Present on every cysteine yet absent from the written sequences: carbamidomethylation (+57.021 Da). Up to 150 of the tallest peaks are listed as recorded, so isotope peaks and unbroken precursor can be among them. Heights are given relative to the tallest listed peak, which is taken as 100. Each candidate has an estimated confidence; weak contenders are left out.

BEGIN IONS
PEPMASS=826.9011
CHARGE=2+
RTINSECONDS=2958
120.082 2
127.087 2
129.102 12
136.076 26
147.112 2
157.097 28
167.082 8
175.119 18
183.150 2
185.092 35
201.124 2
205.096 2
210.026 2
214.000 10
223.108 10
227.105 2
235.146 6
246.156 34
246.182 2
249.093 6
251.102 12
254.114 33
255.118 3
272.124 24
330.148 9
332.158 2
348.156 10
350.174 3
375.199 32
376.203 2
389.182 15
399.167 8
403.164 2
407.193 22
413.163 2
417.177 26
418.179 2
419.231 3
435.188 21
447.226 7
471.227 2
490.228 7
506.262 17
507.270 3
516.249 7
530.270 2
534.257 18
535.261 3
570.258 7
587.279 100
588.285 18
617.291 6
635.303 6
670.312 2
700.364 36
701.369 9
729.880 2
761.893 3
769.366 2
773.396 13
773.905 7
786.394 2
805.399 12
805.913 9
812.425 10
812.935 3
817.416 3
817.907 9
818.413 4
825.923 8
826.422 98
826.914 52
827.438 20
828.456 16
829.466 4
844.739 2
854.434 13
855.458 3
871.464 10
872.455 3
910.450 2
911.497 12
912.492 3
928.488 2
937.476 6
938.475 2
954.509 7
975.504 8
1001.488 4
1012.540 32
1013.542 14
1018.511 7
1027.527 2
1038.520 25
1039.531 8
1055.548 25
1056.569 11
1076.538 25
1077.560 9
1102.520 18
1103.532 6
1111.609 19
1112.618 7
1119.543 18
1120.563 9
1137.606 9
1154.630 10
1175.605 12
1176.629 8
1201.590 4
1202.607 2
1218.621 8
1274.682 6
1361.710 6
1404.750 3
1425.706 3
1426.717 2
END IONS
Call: SPSYVTM[Oxidation]K[Carbamyl]LPDEAR
Estimated confidence: 0.90
Modifications: oxidation on M7 and carbamylation on K8 | Formula: C70H113N19O25S | Mass error: +0.0 ppm | Bonds covered: 12 of 13 | Protein's organism: Dreissena polymorpha | Stretches of unproven order: S1-P2
Explained peaks: 136.076 imm. Y, 157.097 a2, 167.082 b2-18, 175.119 y1, 185.092 b2, 201.124 VT internal, 223.108 SY-28 internal, 246.156 y2, 249.093 TM[Oxidation] internal, 251.102 SY internal, 254.114 b3-18, 255.118 b3-18 13C, 272.124 b3, 330.148 PSY-18 internal, 332.158 SYV-18 internal, 348.156 PSY internal, 350.174 SYV internal, 375.199 y3, 376.203 y3 13C, 407.193 a4, 417.177 b4-18, 418.179 b4-18 13C, 435.188 b4, 447.226 PSYV internal, 490.228 y4, 506.262 a5, 507.270 a5 13C, 516.249 b5-18, 534.257 b5, 535.261 b5 13C, 570.258 y5-17, 587.279 y5, 588.285 y5 13C, 617.291 b6-18, 635.303 b6, 700.364 y6, 701.369 y6 13C, 854.434 y7-17, 871.464 y7, 1018.511 y8, 1055.548 y9-64, 1102.520 y9-17, 1103.532 y9-17 13C, 1119.543 y9, 1201.590 y10-17, 1218.621 y10

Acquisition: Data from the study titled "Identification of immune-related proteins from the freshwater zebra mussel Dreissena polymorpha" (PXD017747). Organism of origin: Dreissena polymorpha. Proteins were digested with trypsin. The mass spectrometer used for acquisition was Q Exactive HF.